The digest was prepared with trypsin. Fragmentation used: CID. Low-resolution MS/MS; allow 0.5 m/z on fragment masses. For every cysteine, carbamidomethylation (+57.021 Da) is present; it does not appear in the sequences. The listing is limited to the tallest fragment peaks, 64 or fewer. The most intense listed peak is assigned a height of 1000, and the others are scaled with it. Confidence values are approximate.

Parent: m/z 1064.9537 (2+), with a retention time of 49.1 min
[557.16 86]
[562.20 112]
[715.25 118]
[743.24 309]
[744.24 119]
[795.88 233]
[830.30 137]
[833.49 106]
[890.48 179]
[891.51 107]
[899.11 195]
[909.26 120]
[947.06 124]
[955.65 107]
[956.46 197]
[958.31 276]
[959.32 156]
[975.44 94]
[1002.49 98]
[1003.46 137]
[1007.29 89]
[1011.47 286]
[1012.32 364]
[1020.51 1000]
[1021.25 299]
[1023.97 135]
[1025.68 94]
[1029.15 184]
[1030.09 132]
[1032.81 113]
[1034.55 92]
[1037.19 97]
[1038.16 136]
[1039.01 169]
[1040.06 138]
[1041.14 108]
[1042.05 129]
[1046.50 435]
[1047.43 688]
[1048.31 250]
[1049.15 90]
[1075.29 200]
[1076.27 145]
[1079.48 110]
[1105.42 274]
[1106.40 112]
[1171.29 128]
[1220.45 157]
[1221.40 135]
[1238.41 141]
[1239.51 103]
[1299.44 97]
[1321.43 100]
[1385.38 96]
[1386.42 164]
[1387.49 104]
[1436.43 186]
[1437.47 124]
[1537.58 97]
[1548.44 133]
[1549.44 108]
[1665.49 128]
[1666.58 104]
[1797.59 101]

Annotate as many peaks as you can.
b6 = 557.16, a7 = 715.25, b7 = 743.24, b7 isotope = 744.24, b8 = 830.30, y8 = 909.26, b9 = 958.31, b9 isotope = 959.32, y9-NH3 = 1007.29, b18++ = 1020.51, b10 = 1105.42, b10 isotope = 1106.40, y10 = 1171.29, b11 = 1220.45, b11 isotope = 1221.40, y11 = 1299.44, b12 = 1321.43, y12 = 1386.42, y12 isotope = 1387.49, b13 = 1436.43, b13 isotope = 1437.47, b14 = 1537.58, b15 = 1665.49, b15 isotope = 1666.58

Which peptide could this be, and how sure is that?
RGSAANWSQFDTDTQMNEA - firm

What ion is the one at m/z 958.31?
The peak at m/z 958.31 is the ion b9, which here means the first 9 residues (RGSAANWSQ), charge 1+.

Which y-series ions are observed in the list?
y8, y10, y11 and y12.